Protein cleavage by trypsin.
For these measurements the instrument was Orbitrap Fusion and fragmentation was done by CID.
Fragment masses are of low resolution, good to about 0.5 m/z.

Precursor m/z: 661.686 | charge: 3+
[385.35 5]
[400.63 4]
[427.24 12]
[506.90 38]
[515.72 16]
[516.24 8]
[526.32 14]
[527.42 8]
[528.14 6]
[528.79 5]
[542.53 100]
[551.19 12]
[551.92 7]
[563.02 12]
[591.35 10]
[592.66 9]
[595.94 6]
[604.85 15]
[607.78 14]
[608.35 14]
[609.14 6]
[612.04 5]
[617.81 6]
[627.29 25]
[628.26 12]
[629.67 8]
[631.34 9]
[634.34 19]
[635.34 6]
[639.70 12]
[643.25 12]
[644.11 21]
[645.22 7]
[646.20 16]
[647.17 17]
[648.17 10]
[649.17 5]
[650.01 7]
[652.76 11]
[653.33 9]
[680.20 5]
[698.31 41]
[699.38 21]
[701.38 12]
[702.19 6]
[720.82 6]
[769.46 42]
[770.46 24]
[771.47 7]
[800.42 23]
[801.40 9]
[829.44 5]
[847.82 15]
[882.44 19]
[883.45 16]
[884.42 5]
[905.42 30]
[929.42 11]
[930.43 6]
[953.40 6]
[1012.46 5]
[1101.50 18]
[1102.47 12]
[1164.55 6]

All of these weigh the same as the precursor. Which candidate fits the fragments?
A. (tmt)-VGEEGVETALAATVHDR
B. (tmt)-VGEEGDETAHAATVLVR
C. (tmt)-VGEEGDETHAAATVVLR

Candidate A. Series b and y, matched ions: 18 for A, 5 for B and 8 for C.

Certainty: almost certain
Peak labels: {"385.35": "y7²⁺", "427.24": "y3", "506.90": "b8-H2O²⁺", "515.72": "b8²⁺", "526.32": "y4", "542.53": "b9-H2O²⁺", "551.19": "b9²⁺", "592.66": "y11²⁺", "607.78": "b10²⁺", "627.29": "y5", "628.26": "y5 iso1", "634.34": "b11-H2O²⁺", "643.25": "b11²⁺", "698.31": "y6", "699.38": "y6 iso1", "701.38": "b5", "702.19": "b5 iso1", "769.46": "y7", "770.46": "y7 iso1", "800.42": "b6", "801.40": "b6 iso1", "882.44": "y8", "905.42": "b16²⁺", "929.42": "b7", "930.43": "b7 iso1", "953.40": "y9", "1012.46": "b8-H2O", "1101.50": "b9", "1102.47": "b9 iso1"}